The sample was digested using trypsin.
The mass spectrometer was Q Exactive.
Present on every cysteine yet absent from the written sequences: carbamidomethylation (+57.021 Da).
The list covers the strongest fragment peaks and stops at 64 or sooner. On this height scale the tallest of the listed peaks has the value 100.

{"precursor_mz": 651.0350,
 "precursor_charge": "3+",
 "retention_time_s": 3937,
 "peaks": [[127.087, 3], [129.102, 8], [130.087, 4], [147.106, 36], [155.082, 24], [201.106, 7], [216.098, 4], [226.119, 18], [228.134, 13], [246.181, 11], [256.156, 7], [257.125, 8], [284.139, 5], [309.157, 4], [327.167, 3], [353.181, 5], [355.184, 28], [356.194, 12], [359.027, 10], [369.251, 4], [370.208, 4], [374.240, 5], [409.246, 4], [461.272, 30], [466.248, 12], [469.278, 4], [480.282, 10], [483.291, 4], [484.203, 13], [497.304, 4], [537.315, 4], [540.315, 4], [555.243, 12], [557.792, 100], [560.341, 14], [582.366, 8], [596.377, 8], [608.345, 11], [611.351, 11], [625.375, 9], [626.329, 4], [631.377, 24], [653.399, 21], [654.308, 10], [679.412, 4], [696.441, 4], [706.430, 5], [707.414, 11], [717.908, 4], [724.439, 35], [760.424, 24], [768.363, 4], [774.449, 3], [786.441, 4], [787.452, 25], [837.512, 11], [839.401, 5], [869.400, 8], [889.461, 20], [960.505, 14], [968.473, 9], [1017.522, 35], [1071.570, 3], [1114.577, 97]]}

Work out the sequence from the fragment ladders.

The neutral mass of the precursor (m/z 651.0350, 3+) is 1950.083 Da.

y ladder as read from the C-terminus, with water plus a proton (19.018) as the base:
y2 246.181: +227.163 = a gap that may be K + V (this step gives no order)
y3 374.240: +128.059 = Q
y4 461.272: +87.032 = S
y5 560.341: +99.069 = V
y6 631.377: +71.036 = A
y7 760.424: +129.047 = E
y8 889.461: +129.037 = E
y9 960.505: +71.044 = A
y10 1017.522: +57.017 = G
y11 1114.577: +97.055 = P
Gap between the last y ion and the whole peptide (MH+): 836.51 = an unresolved gap

Reading from the N-terminal end, the b series starts at a proton (1.007):
b2 228.134: +227.127 = a gap that may be A + R, or L/I + N, or Q + V (this step gives no order)
b3 356.194: +128.060 = Q
b4 469.278: +113.084 = L/I
b5 582.366: +113.088 = L/I
b6 653.399: +71.033 = A
b7 724.439: +71.040 = A
b8 837.512: +113.073 = L/I

Together the steps give <227.127>QLLAALPGAEEAVSQ<227.163>, with each open stretch written as its mass. Each L may be isoleucine.

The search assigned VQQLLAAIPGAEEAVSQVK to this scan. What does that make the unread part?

Gap 227.127 -> VQ (227.127)
Gap 227.163 -> VK (227.163)
Peptide mass: 1950.079 Da (calculated).

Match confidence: 99%
What each peak is: 127.087 = int. PG-CO, 129.102 = y1-H2O+, 130.087 = y1-NH3+, 155.082 = int. PG, 216.098 = int. SQ, 226.119 = int. PGA, 228.134 = b2+, 246.181 = y2+, 257.125 = int. QQ, 356.194 = b3+, 369.251 = int. LLAA, 370.208 = int. QQL, 374.240 = y3+, 461.272 = y4+, 469.278 = b4+, 483.291 = int. QQLL, 484.203 = int. PGAEE, 555.243 = int. PGAEEA, 557.792 = y11++, 560.341 = y5+, 582.366 = b5+, 631.377 = y6+, 653.399 = b6+, 696.441 = a7+, 706.430 = b7-H2O+, 707.414 = b7-NH3+, 724.439 = b7+, 760.424 = y7+, 837.512 = b8+, 889.461 = y8+, 960.505 = y9+, 1017.522 = y10+, 1114.577 = y11+